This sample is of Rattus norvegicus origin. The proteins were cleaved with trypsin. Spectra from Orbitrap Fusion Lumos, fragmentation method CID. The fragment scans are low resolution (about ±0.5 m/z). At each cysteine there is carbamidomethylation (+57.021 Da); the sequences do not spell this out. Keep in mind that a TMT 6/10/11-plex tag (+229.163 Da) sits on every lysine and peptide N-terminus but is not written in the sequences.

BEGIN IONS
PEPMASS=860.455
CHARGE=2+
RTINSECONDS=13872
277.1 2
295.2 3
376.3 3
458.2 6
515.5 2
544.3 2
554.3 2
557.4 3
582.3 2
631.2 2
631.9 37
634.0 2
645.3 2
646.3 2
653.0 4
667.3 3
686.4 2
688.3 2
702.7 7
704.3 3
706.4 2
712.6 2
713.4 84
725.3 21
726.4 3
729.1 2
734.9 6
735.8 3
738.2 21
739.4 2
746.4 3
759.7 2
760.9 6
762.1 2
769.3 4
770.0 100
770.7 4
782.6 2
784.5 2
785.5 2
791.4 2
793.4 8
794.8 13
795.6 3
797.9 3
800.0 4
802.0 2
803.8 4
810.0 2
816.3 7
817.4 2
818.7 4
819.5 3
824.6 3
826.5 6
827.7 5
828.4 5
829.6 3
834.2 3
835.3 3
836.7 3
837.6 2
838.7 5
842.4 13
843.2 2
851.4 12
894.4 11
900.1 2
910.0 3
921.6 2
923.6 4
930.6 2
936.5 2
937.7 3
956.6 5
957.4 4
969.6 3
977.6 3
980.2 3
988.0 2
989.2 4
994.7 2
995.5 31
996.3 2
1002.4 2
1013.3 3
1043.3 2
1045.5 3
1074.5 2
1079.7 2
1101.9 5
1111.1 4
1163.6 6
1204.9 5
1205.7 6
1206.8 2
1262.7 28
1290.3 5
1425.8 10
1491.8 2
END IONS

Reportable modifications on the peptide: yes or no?
Modifications to report: none.

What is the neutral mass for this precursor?
In daltons, 1718.895, from (m/z − 1.00728) × 2.

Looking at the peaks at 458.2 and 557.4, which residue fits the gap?
Peak-to-peak difference 99.2; matches valine (V), residue mass 99.1.

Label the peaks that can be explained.
277.1 = y2-H2O, 295.2 = y2, 458.2 = y3, 557.4 = y4, 725.3 = y6, 726.4 = y6 M+1, 793.4 = b5, 826.5 = y7, 851.4 = precursor-H2O++, 894.4 = b6, 977.6 = b7-H2O, 995.5 = b7, 996.3 = b7 M+1, 1163.6 = b9, 1262.7 = b10, 1425.8 = b11

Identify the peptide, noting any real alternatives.
1. SEVTFTTPAVYIY | very strong

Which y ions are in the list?
y2, y3, y4, y6 and y7.

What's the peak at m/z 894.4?
m/z 894.4 corresponds to b6, i.e. the first 6 residues (SEVTFT), charge 1+.

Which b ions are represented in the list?
b5, b6, b7, b9, b10 and b11.